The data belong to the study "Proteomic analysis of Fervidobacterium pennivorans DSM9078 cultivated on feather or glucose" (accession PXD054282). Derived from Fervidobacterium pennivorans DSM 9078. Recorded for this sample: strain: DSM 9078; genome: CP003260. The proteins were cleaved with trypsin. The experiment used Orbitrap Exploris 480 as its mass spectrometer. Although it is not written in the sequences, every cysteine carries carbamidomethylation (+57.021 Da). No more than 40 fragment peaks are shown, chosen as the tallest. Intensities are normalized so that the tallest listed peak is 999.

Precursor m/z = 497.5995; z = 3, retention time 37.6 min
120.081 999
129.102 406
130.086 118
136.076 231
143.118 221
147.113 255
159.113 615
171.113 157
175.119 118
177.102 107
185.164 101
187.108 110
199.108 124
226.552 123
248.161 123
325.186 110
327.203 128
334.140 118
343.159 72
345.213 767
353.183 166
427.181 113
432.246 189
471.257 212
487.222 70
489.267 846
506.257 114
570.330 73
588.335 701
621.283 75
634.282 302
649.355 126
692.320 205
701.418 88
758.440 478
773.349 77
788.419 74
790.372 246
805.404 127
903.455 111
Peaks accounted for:
- y(1)+, 147.113
- y(2)+, 248.161
- y(3)+, 345.213
- y(4)+, 432.246
- y(5)+, 489.267
- y(6)+, 588.335
- y(7)+, 701.418
- y(8)+, 758.440
- b(5)+, 634.282
- b(7)+, 790.372
- b(8)+, 903.455
- y(1)-H2O+, 129.102
- y(1)-NH3+, 130.086
- y(3)-H2O+, 327.203
- y(5)-H2O+, 471.257
- y(6)-H2O+, 570.330
- b(7)-NH3+, 773.349
- GL-CO internal, 143.118
- GL internal, 171.113
- PT internal, 199.108
- NEV internal, 343.159
- F immonium, 120.081
Matches:
1. FDKNEVGLVGSPTK - 99%
Mods: none | Monoisotopic mass: 1489.7777 Da | Share of listed intensity explained: 71% | Bond coverage: 9 of 13 | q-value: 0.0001 | Source protein: Electron transfer flavoprotein, beta subunit (Ferpe_1161, H9UCL7) | Residues: 211-224 | Organism: Fervidobacterium pennivorans | Order not shown by the fragments: F1-E5
Probably co-isolated: SVDAFYIADGHHR, 3+, precursor 496.57. Ions: y(1)+ 175.119, b(2)+ 187.108, y(4)+ 506.257, y(5)+ 621.283, y(6)+ 692.320, y(7)+ 805.404